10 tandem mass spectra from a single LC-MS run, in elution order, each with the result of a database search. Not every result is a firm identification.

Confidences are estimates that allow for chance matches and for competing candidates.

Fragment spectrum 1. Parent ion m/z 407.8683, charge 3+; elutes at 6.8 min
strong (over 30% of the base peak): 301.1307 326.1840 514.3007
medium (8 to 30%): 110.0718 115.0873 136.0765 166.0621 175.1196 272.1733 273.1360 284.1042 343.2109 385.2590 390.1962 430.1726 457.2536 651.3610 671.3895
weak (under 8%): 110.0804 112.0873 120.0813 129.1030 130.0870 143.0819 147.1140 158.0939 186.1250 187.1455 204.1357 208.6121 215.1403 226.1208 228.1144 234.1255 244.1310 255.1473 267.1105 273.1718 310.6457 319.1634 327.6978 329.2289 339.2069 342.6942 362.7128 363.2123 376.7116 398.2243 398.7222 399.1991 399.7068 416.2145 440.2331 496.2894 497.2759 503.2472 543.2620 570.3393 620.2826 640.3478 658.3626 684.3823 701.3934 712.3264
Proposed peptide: NPHGVDVSPDGK (probable)
Chemical formula: C51H80N16O19
Monoisotopic mass: 1220.5786 Da
Cleavages seen: 6 of 11
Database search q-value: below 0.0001
Protein match: Cytochrome-c oxidase (DEACI_0711, A0A8S0WEF1)
Organism: Acididesulfobacillus acetoxydans
Precursor neutral mass: 1220.583 Da
Order taken from the database: N1-D6
What each peak is: {"110.0718": "immonium H", "129.1030": "y1-H2O+", "130.0870": "y1-NH3+", "147.1140": "y1+", "186.1250": "y2-H2O+", "204.1357": "y2+", "208.6121": "y4++", "310.6457": "b6++", "319.1634": "y3+", "399.7068": "y8-H2O++", "416.2145": "y4+", "503.2472": "y5+", "620.2826": "b6+"}
Probably mixed in: AATLNPAR (2+), giving b2+ 143.0819, y1+ 175.1196, b3+ 244.1310, y3+ 343.2109, y4+ 457.2536, y5+ 570.3393, y6+ 671.3895

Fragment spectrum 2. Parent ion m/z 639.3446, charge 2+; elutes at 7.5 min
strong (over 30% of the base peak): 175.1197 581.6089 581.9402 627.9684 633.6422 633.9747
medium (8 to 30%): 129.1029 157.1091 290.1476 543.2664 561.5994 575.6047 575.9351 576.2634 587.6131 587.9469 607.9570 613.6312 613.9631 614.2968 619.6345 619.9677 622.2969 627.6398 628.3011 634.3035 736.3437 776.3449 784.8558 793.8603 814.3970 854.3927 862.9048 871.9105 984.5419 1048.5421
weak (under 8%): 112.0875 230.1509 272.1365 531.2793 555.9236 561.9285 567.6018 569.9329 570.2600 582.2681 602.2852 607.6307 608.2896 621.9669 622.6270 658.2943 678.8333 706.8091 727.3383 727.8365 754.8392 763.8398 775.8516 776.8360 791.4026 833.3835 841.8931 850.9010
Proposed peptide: TKSGIIM(ox)PDTAK (probable)
Chemical formula: C54H96N14O19S
Monoisotopic mass: 1276.6697 Da
Cleavages seen: 3 of 11
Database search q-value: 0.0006
Protein match: Co-chaperonin GroES (groES, A0A8S0XB40)
Organism: Acididesulfobacillus acetoxydans
Precursor neutral mass: 1276.675 Da
Order taken from the database: T1-K2, S3-I5, I6-M7, P8-K12
What each peak is: {"129.1029": "y1-H2O+", "230.1509": "b2+", "531.2793": "y5+", "791.4026": "y7+", "984.5419": "y10-CH4SO+", "1048.5421": "y10+"}

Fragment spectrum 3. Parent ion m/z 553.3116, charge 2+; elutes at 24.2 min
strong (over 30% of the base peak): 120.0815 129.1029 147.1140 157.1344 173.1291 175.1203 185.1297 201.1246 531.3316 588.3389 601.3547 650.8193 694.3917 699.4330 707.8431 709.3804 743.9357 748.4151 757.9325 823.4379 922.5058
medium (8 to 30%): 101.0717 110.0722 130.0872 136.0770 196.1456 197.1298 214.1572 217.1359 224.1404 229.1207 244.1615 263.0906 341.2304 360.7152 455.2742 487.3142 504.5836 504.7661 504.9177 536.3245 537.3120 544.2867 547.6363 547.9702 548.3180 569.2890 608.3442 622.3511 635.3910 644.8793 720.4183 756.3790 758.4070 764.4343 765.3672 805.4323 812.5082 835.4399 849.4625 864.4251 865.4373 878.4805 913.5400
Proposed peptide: AGVNEVTIFR (probable)
Chemical formula: C49H80N14O15
Monoisotopic mass: 1104.5928 Da
Cleavages seen: 5 of 9
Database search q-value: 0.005
Protein match: Bacterial regulatory proteins, tetR family (DEACI_0232, A0A8S0XA95)
Organism: Acididesulfobacillus acetoxydans
Precursor neutral mass: 1104.609 Da
Order taken from the database: A1-V3, T7-F9
What each peak is: {"101.0717": "a2+", "120.0815": "immonium F", "175.1203": "y1+", "536.3245": "y4+", "635.3910": "y5+", "764.4343": "y6+", "878.4805": "y7+"}

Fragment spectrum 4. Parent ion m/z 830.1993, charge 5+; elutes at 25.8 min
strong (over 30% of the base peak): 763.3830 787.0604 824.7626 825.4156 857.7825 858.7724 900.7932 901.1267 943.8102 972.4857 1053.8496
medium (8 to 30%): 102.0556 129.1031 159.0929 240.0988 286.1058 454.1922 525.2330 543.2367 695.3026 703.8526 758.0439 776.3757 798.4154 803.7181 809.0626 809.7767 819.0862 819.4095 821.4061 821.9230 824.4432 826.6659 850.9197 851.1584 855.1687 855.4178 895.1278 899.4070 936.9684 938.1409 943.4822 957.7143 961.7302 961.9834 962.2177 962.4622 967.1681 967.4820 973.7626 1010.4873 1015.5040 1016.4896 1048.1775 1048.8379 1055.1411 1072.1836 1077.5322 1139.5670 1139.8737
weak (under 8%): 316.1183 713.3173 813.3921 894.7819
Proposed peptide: ESSPAASTWADESQEVLAGTGERELGGNGRKEAGQAQMNK (probable)
Chemical formula: C169H272N54O66S
Monoisotopic mass: 4145.9308 Da
Cleavages seen: 13 of 39
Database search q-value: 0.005
Protein match: Uncharacterized protein (DEACI_1926, A0A8S0WFQ9)
Organism: Acididesulfobacillus acetoxydans
Precursor neutral mass: 4145.960 Da
Order taken from the database: E1-A6, S7-T8, E12-S13, G19-E22, R23-A33, G34-K40
What each peak is: {"102.0556": "a1+", "129.1031": "y1-H2O+", "159.0929": "immonium W", "286.1058": "b3-H2O+", "316.1183": "internal ADE", "454.1922": "b5-H2O+", "525.2330": "b6-H2O+", "543.2367": "b6+", "713.3173": "b8-H2O+", "763.3830": "y22+++", "776.3757": "y7+", "787.0604": "y23+++", "821.4061": "y16-NH3++", "824.7626": "y24+++", "857.7825": "y25+++", "899.4070": "b9-H2O+", "900.7932": "y26+++", "901.1267": "y26+++ iso1", "943.4822": "y27+++", "943.8102": "y27+++ iso1", "972.4857": "y18++", "1015.5040": "y29+++", "1053.8496": "y30+++", "1077.5322": "y31+++", "1139.5670": "y32+++"}

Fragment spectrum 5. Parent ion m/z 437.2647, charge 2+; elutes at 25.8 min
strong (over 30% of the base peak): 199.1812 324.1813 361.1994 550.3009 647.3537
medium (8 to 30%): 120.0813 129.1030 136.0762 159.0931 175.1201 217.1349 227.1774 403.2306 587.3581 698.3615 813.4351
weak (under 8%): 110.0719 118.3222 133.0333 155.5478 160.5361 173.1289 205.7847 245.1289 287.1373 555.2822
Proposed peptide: LLPFVER (probable)
Chemical formula: C42H68N10O10
Monoisotopic mass: 872.5120 Da
Cleavages seen: 4 of 6
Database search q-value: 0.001
Protein match: TIGR02688 protein (DEACI_0025, A0A8S0X1F5)
Organism: Acididesulfobacillus acetoxydans
Precursor neutral mass: 872.515 Da
Order taken from the database: V5-E6
What each peak is: {"120.0813": "immonium F", "175.1201": "y1+", "199.1812": "a2+", "217.1349": "internal PF-CO", "227.1774": "b2+", "245.1289": "internal PF", "287.1373": "y2-NH3+", "324.1813": "y5++", "403.2306": "y3+", "550.3009": "y4+", "647.3537": "y5+"}

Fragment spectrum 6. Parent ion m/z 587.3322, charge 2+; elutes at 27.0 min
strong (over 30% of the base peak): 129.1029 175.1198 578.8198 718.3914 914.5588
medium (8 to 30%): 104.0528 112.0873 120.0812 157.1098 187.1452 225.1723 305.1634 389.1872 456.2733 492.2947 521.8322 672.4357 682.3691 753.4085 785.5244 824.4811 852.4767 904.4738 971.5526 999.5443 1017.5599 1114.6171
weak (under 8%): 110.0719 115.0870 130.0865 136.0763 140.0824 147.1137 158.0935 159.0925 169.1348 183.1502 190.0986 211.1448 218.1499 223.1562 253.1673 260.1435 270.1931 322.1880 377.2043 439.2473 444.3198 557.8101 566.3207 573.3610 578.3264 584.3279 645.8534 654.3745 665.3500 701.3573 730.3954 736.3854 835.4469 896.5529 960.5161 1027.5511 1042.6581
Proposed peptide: RLWPEAVFR (secure)
Chemical formula: C56H84N16O12
Monoisotopic mass: 1172.6455 Da
Cleavages seen: 7 of 8
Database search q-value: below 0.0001
Protein match: Creatinase/Aminopeptidase P/Spt16, N-terminal (DEACI_0686, A0A8S0XV61)
Organism: Acididesulfobacillus acetoxydans
Precursor neutral mass: 1172.650 Da
Order taken from the database: P4-E5
What each peak is: {"112.0873": "immonium R-NH3", "120.0812": "immonium F", "157.1098": "y1-H2O+", "158.0935": "y1-NH3+", "159.0925": "immonium W", "175.1198": "y1+", "253.1673": "b2-NH3+", "270.1931": "b2+", "305.1634": "y2-NH3+", "322.1880": "y2+", "377.2043": "b6++", "439.2473": "b3-NH3+", "456.2733": "b3+", "492.2947": "y4+", "578.3264": "prec-H2O++", "578.8198": "prec-NH3++", "654.3745": "a5+", "665.3500": "b5-NH3+", "682.3691": "b5+", "701.3573": "y6-NH3+", "718.3914": "y6+", "736.3854": "b6-NH3+", "753.4085": "b6+", "824.4811": "a7+", "835.4469": "b7-NH3+", "852.4767": "b7+", "904.4738": "y7+", "971.5526": "a8+", "999.5443": "b8+", "1017.5599": "y8+"}
Probably mixed in: MKELVELLAK (2+), giving y1+ 147.1137, y2+ 218.1499, b2+ 260.1435, b3+ 389.1872, y4+ 444.3198, y5+ 573.3610, y6+ 672.4357, y8+ 914.5588, y9+ 1042.6581

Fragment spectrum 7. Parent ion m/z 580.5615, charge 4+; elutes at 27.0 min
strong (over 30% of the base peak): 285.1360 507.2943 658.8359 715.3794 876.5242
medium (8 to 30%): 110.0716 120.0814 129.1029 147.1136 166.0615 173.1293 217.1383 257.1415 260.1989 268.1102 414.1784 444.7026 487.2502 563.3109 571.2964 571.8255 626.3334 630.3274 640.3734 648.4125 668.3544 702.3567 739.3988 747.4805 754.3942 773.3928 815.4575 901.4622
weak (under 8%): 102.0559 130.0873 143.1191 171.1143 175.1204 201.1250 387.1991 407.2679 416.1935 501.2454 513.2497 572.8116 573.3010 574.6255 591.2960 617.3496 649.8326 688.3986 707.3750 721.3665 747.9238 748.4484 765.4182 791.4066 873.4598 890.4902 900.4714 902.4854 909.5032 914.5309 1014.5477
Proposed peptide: SIKFGNGSVLGDETVLFRHDK (secure)
Chemical formula: C103H163N29O32
Monoisotopic mass: 2318.2019 Da
Cleavages seen: 9 of 20
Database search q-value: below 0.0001
Protein match: CO dehydrogenase/acetyl-CoA synthase delta subunit, TIM barrel (DEACI_1303, A0A8S0VXF1)
Organism: Acididesulfobacillus acetoxydans
Precursor neutral mass: 2318.217 Da
Order taken from the database: S1-I2, K3-S8, E13-T14, L16-D20
What each peak is: {"102.0559": "immonium E", "110.0716": "immonium H", "120.0814": "immonium F", "129.1029": "y1-H2O+", "130.0873": "y1-NH3+", "147.1136": "y1+", "173.1293": "a2+", "201.1250": "b2+", "387.1991": "b8-H2O++", "572.8116": "y9++", "630.3274": "y10++", "649.8326": "y11-H2O++", "658.8359": "y11++", "715.3794": "y12++", "773.3928": "b8-H2O+", "791.4066": "b8+", "815.4575": "y6+", "873.4598": "b9-NH3+", "914.5309": "y7+"}
Probably mixed in: FHEVLQFLK (2+), giving y2+ 260.1989, b2+ 285.1360, y3+ 407.2679, b3+ 414.1784, b4+ 513.2497, b5+ 626.3334, y5+ 648.4125, y6+ 747.4805, b6+ 754.3942, y7+ 876.5242, b7+ 901.4622, b8+ 1014.5477

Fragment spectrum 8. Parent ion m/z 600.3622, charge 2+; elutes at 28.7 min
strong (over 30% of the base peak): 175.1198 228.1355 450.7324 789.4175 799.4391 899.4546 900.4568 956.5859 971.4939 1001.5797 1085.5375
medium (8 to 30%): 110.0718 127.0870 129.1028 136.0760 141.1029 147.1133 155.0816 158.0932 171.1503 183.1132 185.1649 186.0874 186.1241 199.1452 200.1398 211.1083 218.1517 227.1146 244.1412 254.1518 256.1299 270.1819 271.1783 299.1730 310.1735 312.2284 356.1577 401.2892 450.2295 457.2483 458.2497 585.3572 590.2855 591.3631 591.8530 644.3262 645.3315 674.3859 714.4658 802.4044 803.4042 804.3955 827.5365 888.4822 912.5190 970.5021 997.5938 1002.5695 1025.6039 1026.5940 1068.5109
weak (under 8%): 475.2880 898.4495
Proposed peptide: SREILAELLR (secure)
Chemical formula: C52H94N16O16
Monoisotopic mass: 1198.7034 Da
Cleavages seen: 5 of 9
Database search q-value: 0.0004
Protein match: Argininosuccinate lyase (argH, A0A8S0WM05)
Organism: Acididesulfobacillus acetoxydans
Precursor neutral mass: 1198.710 Da
Order taken from the database: S1-R2, I4-E7
What each peak is: {"158.0932": "y1-NH3+", "175.1198": "y1+", "227.1146": "b2-NH3+", "244.1412": "b2+", "271.1783": "y2-NH3+", "356.1577": "b3-NH3+", "401.2892": "y3+", "591.8530": "prec-NH3++", "799.4391": "b7+", "827.5365": "y7+", "912.5190": "b8+", "956.5859": "y8+", "1025.6039": "b9+"}
Probably mixed in: VVLVDTDIGLR (2+), giving b2+ 199.1452, b3+ 312.2284, y6+ 674.3859, y7+ 789.4175, y8+ 888.4822

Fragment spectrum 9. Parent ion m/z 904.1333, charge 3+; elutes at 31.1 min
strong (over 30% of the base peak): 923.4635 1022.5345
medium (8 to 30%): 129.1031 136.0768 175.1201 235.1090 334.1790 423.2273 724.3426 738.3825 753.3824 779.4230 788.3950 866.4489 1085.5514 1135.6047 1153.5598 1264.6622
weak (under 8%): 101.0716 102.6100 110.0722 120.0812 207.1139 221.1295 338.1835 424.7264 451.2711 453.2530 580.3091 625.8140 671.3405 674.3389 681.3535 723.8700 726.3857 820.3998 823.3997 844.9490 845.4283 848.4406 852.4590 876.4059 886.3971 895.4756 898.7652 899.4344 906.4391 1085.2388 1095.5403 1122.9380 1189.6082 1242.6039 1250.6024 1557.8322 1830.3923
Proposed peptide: YAVFDQVKSDPPVELVGQGTEIYR (secure)
Chemical formula: C123H188N30O39
Monoisotopic mass: 2709.3650 Da
Cleavages seen: 18 of 23
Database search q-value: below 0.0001
Protein match: Alcohol dehydrogenase (DEACI_1273, A0A8S0X475)
Organism: Acididesulfobacillus acetoxydans
Precursor neutral mass: 2709.378 Da
Order taken from the database: Y1-A2, F4-Q6, K8-D10
What each peak is: {"101.0716": "immonium Q", "120.0812": "immonium F", "136.0768": "immonium Y", "175.1201": "y1+", "207.1139": "a2+", "235.1090": "b2+", "334.1790": "b3+", "338.1835": "y2+", "423.2273": "internal PPVE", "424.7264": "y7-H2O++", "451.2711": "y3+", "580.3091": "y4+", "625.8140": "b11++", "674.3389": "b12++", "681.3535": "y5+", "723.8700": "b13++", "724.3426": "b6+", "738.3825": "y6+", "779.4230": "y14++", "788.3950": "b14++", "823.3997": "b7+", "844.9490": "b15++", "848.4406": "y7-H2O+", "866.4489": "y7+", "906.4391": "y8-NH3+", "923.4635": "y8+", "1022.5345": "y9+", "1135.6047": "y10+", "1153.5598": "b10+", "1250.6024": "b11+", "1264.6622": "y11+", "1557.8322": "y14+"}

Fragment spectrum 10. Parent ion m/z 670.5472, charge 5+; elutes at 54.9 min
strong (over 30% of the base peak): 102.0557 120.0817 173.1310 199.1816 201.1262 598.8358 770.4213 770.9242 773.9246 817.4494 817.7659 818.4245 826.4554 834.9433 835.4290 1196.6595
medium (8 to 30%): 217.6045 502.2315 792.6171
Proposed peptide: VDVPAAWAGAAEEAAATVETELPAFIRDVHNK (uncertain)
Precursor neutral mass: 3347.700 Da
What each peak is: {"102.0557": "immonium E", "120.0817": "immonium F", "598.8358": "y10++", "770.4213": "y13++", "770.9242": "y13++ iso1", "834.9433": "y14++", "1196.6595": "y10+"}

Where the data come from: Organism of origin: Acididesulfobacillus acetoxydans. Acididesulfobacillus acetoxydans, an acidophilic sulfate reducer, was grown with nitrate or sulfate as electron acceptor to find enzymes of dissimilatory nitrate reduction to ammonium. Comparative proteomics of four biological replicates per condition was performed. Conditions of this sample: strain: DSM 29876; material: cells; medium: anoxic basal medium with glycerol and yeast extract; time: mid-exponential phase; treatment: nitrate as electron acceptor (20 mM nitrate). The protein sample was treated with trypsin for digestion. For these measurements the instrument was Orbitrap Exploris 480 and fragmentation was done by HCD.